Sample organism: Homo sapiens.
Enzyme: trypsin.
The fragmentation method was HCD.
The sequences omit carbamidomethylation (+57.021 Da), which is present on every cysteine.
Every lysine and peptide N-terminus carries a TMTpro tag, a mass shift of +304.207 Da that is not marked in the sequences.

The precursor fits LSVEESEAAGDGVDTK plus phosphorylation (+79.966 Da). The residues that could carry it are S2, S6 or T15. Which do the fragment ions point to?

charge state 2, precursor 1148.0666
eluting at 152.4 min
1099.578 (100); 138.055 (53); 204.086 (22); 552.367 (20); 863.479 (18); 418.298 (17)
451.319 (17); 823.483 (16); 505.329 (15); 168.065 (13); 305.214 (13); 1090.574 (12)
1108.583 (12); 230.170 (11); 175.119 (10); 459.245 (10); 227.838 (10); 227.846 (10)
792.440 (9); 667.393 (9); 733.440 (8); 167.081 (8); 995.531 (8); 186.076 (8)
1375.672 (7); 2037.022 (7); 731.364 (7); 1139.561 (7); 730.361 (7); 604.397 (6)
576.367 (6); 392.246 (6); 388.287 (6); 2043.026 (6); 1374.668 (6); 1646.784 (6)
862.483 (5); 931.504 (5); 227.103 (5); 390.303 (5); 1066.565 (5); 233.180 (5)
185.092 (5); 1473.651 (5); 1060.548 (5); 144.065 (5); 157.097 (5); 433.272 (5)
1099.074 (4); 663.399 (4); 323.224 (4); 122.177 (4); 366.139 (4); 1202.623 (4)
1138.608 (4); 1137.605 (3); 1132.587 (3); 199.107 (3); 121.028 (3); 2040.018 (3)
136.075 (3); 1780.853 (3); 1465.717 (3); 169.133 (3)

Take b2 at 505.329, b3 at 604.397 and b4 at 733.440: this evidence fits S6 and not S2. Modification at S6 explains y2 at 552.367, y3 at 667.393 and y5 at 823.483; modification at T15 does not. Site: S6. Peptide: LSVEES(+79.97)EAAGDGVDTK.

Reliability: 0.99
Annotation:
305.214  tag ion
390.303  a1
418.298  b1
451.319  y1
505.329  b2
552.367  y2
604.397  b3
667.393  y3
733.440  b4
823.483  y5
862.483  b5
931.504  b6-H3PO4
995.531  y7
1060.548  b7-H3PO4
1066.565  y8
1099.074  precursor-H3PO4++
1137.605  y9
1138.608  y9 M+1
1139.561  precursor-NH3++
1202.623  b9-H3PO4
1374.668  b11-H3PO4
1375.672  b11-H3PO4 M+1